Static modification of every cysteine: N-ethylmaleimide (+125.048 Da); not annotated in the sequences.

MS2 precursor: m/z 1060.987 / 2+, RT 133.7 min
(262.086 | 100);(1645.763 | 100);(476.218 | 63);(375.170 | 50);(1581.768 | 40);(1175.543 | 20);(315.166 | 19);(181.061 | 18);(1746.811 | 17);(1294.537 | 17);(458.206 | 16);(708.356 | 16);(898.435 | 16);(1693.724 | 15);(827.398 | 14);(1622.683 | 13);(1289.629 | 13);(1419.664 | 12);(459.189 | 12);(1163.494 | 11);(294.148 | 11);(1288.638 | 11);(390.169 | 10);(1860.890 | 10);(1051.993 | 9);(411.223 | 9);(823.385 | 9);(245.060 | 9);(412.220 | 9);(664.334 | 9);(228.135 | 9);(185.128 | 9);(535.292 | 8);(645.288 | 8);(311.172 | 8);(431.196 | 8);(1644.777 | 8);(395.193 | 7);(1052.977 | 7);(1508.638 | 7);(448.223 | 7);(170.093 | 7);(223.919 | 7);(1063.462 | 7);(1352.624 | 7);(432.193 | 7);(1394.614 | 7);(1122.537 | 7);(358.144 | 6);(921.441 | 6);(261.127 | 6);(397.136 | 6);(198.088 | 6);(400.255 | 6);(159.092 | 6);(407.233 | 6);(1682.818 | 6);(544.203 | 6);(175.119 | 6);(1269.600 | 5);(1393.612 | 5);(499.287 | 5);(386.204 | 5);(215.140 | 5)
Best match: LSNLANDVM[+15.9949]TSWQDKYGY (good)
Monoisotopic mass: 2119.9521 Da; Bond coverage: 7 of 17; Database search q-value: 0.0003; Protein: ADP-ribosylation factor GTPase activating protein 3, isoform H (ArfGAP3, A8JNX0); Residues: 536-553; Species: Drosophila melanogaster; Measured neutral mass: 2119.959 Da; Residues whose order the peaks leave open: L1-N3, M9-Q13, D14-Y18
Annotated peaks:
(262.086 | 100) = n/a;(1645.763 | 100) = n/a;(476.218 | 63) = n/a;(375.170 | 50) = n/a;(1581.768 | 40) = n/a;(1175.543 | 20) = n/a;(315.166 | 19) = b3;(181.061 | 18) = n/a;(1746.811 | 17) = n/a;(1294.537 | 17) = y10;(458.206 | 16) = n/a;(708.356 | 16) = n/a;(898.435 | 16) = n/a;(1693.724 | 15) = y14;(827.398 | 14) = n/a;(1622.683 | 13) = y13;(1289.629 | 13) = n/a;(1419.664 | 12) = n/a;(459.189 | 12) = n/a;(1163.494 | 11) = n/a;(294.148 | 11) = n/a;(1288.638 | 11) = n/a;(390.169 | 10) = n/a;(1860.890 | 10) = n/a;(1051.993 | 9) = n/a;(411.223 | 9) = b4-NH3;(823.385 | 9) = n/a;(245.060 | 9) = n/a;(412.220 | 9) = n/a;(664.334 | 9) = n/a;(228.135 | 9) = n/a;(185.128 | 9) = n/a;(535.292 | 8) = n/a;(645.288 | 8) = y5;(311.172 | 8) = n/a;(431.196 | 8) = n/a;(1644.777 | 8) = n/a;(395.193 | 7) = n/a;(1052.977 | 7) = n/a;(1508.638 | 7) = y12;(448.223 | 7) = n/a;(170.093 | 7) = n/a;(223.919 | 7) = n/a;(1063.462 | 7) = n/a;(1352.624 | 7) = n/a;(432.193 | 7) = n/a;(1394.614 | 7) = y11 M+1;(1122.537 | 7) = n/a;(358.144 | 6) = n/a;(921.441 | 6) = n/a;(261.127 | 6) = n/a;(397.136 | 6) = n/a;(198.088 | 6) = n/a;(400.255 | 6) = n/a;(159.092 | 6) = imm. W;(407.233 | 6) = n/a;(1682.818 | 6) = n/a;(544.203 | 6) = n/a;(175.119 | 6) = n/a;(1269.600 | 5) = n/a;(1393.612 | 5) = y11;(499.287 | 5) = b5;(386.204 | 5) = n/a;(215.140 | 5) = n/a

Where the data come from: This sample is of Drosophila melanogaster origin. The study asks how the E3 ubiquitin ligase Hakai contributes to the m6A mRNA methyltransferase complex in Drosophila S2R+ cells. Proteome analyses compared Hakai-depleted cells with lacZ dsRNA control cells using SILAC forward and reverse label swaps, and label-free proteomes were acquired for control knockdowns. Recorded for this sample: strain: S2R+; material: cells; silac mix: Hakai knockdown (heavy) vs lacZ control knockdown (light), forward. Protein cleavage by trypsin. The mass spectrometer used was Q Exactive Plus, with HCD as the fragmentation method.